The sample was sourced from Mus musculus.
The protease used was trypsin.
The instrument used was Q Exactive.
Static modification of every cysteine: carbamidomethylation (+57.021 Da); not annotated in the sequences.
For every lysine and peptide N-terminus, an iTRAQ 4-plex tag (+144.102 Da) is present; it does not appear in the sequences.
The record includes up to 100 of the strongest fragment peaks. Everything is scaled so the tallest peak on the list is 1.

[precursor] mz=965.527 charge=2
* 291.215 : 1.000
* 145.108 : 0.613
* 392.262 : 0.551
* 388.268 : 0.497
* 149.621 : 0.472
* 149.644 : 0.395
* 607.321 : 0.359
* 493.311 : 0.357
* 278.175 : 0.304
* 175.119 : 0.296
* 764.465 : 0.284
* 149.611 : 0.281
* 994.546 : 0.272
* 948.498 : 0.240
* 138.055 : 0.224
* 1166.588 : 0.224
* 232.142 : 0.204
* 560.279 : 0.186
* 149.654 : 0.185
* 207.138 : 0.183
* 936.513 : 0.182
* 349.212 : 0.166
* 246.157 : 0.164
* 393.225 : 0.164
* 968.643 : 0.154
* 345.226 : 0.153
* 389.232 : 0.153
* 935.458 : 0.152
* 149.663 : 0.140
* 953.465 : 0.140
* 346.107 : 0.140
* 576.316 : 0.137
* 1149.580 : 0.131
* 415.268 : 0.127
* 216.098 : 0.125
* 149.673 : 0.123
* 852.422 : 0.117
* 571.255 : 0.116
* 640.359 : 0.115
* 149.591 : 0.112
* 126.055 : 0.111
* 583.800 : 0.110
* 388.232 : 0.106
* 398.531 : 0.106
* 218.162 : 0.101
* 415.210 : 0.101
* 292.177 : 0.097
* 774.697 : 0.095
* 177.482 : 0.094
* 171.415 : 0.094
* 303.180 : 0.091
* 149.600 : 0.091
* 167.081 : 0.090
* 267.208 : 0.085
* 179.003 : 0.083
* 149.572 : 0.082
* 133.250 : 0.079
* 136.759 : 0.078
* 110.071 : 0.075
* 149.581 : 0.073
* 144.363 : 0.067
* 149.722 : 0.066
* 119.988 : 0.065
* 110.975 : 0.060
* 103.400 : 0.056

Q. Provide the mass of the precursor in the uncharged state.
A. 1929.039 Da [(m/z − 1.00728) × 2].

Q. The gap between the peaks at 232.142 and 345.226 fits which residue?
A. Between the peaks lies a gap of 113.084, matching leucine or isoleucine (L/I), for which the residue mass is 113.084.

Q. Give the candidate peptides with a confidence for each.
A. {"SLFDKDGDGTITTK": "firm, 99%"}

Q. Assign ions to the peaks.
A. 145.108 is cleaved tag, 232.142 is b1+, 291.215 is y1+, 345.226 is b2+, 392.262 is y2+, 493.311 is y3+, 560.279 is int. DKDG, 583.800 is b8++, 607.321 is b4+, 764.465 is y6+, 936.513 is y8+, 994.546 is b6+, 1166.588 is b8+